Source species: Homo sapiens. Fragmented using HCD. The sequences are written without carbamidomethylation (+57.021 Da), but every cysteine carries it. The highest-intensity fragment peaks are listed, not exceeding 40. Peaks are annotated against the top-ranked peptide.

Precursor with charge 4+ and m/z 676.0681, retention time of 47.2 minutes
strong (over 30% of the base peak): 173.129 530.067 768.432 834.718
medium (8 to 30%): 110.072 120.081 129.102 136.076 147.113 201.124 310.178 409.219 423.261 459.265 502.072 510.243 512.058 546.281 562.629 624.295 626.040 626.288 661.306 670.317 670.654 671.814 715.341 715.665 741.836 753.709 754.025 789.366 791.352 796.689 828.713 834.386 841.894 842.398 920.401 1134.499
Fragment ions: 409.219 is y3 +FSR, 546.281 is y4 +H, 661.306 is y5 +D, 789.366 is y6 +Q, 920.401 is y7 +M, 510.243 is y8++ +V, 1134.499 is y9 +D, 624.295 is y10++ +L, 715.341 is y17+++, 796.689 is y19+++ +EN(deam), 834.386 is y20+++ +L, 626.040 is y20++++, 201.124 is b2 +SL, 841.894 is b14++, 173.129 is a2, 671.814 is precursor-NH3++++, 110.072 is imm. H, 120.081 is imm. F, 626.288 is y20++++ iso1, 834.718 is y20+++ iso1, 842.398 is b14++ iso1
Candidate: SLLEN(deam)DRQQTHMLDVMQDHFSR
Conf.: toss-up
Alternative assignments: SLLENDRQQ(deam)THMLDVMQDHFSR (long shot); SLLENDRQ(deam)QTHMLDVMQDHFSR (long shot)
The fragments leave the site open.
Protein: Clusterin (CLU, P10909)
Position in protein: 161-182